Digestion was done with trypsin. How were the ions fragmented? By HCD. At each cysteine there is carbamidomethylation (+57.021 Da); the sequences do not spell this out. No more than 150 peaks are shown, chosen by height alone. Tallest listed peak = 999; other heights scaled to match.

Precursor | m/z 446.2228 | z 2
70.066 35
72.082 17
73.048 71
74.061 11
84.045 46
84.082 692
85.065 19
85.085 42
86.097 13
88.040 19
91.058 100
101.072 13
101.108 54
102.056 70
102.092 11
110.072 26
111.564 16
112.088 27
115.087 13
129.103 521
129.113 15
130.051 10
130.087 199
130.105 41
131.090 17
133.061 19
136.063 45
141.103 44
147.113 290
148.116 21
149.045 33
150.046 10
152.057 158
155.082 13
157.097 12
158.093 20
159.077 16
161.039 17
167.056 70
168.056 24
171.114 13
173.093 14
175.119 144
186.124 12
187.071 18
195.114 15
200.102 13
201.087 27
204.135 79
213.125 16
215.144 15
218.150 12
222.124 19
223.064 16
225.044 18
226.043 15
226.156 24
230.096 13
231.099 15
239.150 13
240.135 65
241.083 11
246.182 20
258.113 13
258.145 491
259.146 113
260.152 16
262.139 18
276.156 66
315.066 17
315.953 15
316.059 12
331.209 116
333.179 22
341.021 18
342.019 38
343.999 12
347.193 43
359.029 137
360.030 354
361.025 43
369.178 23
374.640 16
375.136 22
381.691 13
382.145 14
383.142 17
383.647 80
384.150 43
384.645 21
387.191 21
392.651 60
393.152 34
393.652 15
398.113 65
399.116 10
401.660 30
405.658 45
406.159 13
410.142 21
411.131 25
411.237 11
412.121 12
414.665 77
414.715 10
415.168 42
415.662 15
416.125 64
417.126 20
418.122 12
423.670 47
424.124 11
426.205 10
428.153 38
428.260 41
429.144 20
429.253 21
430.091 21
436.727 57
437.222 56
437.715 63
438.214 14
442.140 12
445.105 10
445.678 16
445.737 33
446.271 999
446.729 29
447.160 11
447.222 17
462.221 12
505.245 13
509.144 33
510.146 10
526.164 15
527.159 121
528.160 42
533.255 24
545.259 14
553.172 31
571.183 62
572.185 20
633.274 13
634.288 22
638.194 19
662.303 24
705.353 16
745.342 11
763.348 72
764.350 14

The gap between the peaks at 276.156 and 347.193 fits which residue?
It works out to 71.037, which fits alanine (A) (residue mass 71.037).

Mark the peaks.
74.061 -> imm. T; 84.045 -> imm. E-H2O; 84.082 -> imm. K-NH3; 85.085 -> imm. K-NH3 iso1; 88.040 -> imm. D; 101.108 -> a1; 102.056 -> imm. E; 129.103 -> y1-H2O; 130.087 -> y1-NH3; 131.090 -> y1-NH3 iso1; 147.113 -> y1; 148.116 -> y1 iso1; 240.135 -> b2-H2O; 258.145 -> b2; 259.146 -> b2 iso1; 260.152 -> b2 iso2; 276.156 -> y2; 347.193 -> y3; 437.222 -> parent-H2O 2+; 437.715 -> parent-NH3 2+; 438.214 -> parent-NH3 2+ iso1; 533.255 -> y5; 545.259 -> b5; 745.342 -> b7; 763.348 -> y7; 764.350 -> y7 iso1

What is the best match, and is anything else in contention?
{"KETDAAEK": "fairly high"}